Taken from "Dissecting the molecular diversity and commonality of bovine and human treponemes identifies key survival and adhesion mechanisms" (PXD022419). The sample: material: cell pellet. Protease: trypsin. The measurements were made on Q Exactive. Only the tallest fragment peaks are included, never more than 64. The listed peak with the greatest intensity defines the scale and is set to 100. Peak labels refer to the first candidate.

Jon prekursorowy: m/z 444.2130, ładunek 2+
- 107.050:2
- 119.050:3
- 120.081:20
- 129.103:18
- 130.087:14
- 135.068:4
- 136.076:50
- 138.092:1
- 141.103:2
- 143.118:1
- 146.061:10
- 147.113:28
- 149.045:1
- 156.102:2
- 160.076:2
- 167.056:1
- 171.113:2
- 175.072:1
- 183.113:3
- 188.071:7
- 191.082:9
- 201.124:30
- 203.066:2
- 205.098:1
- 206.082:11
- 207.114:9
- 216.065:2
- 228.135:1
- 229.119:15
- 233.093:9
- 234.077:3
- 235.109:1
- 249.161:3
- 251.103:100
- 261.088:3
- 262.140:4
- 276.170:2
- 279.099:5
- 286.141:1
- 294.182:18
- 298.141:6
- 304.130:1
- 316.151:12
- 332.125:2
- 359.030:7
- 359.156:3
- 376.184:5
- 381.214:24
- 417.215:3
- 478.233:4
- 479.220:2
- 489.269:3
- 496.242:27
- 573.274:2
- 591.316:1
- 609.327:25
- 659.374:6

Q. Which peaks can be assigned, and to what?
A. 120.081 [immonium F] | 129.103 [y1-H2O] | 130.087 [y1-NH3] | 136.076 [immonium Y] | 147.113 [y1] | 175.072 [int DS-CO] | 203.066 [int DS] | 207.114 [int SF-CO] | 235.109 [int SF] | 251.103 [a2] | 261.088 [b2-H2O] | 276.170 [y2-H2O] | 279.099 [b2] | 294.182 [y2] | 298.141 [int IDS-H2O] | 316.151 [int IDS] | 381.214 [y3] | 478.233 [y4-H2O] | 479.220 [y4-NH3] | 496.242 [y4] | 591.316 [y5-H2O] | 609.327 [y5]

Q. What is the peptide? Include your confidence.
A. DYIDSFK
Match confidence: 99%
Further peaks fit a co-eluting peptide: DLGLLNDK/2 at m/z 444.25, with 229.119 [b2] | 262.140 [y2] | 286.141 [b3] | 376.184 [y3] | 489.269 [y4] | 659.374 [y6]